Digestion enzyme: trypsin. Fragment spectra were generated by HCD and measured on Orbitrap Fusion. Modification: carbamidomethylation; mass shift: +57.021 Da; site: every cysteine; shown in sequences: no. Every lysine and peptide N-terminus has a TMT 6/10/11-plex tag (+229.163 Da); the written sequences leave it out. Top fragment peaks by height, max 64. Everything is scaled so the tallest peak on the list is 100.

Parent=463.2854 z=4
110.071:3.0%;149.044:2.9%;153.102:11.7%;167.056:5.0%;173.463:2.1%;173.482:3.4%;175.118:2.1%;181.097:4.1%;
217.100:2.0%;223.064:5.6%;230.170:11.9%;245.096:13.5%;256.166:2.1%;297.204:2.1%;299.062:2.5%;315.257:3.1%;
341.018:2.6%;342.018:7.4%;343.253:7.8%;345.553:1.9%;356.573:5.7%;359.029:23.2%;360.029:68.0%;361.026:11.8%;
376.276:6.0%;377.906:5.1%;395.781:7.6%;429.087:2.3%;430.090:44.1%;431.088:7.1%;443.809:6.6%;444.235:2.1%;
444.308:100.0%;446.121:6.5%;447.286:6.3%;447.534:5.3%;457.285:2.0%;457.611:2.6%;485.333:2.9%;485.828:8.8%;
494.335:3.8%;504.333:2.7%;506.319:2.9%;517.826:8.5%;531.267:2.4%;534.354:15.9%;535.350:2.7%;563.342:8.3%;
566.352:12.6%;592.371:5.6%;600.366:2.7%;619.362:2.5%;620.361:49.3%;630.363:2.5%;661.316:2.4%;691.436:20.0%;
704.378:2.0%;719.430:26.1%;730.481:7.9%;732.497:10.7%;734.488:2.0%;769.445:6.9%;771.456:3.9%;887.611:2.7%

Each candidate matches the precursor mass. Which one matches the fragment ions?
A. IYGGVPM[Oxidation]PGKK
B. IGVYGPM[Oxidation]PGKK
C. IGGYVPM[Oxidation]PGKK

It's A: IYGGVPM[Oxidation]PGKK. Matched b and y ions by option: 13 for A, 10 for B and 11 for C.

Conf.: 99%
Annotation:
| m/z | ion |
|---|---|
| 230.170 | intact tag |
| 315.257 | a1 |
| 343.253 | b1 |
| 345.553 | y5^3+ |
| 376.276 | y1 |
| 377.906 | y6^3+ |
| 395.781 | y3^2+ |
| 444.308 | y4^2+ |
| 447.286 | parent-CH4SO^4+ |
| 447.534 | parent-CH4SO^4+ 13C |
| 485.828 | y5-CH4SO^2+ |
| 506.319 | b2 |
| 517.826 | y5^2+ |
| 534.354 | y6-CH4SO^2+ |
| 535.350 | a3 |
| 563.342 | b3 |
| 566.352 | y6^2+ |
| 592.371 | a4 |
| 620.361 | b4 |
| 691.436 | a5 |
| 719.430 | b5 |
| 887.611 | y4 |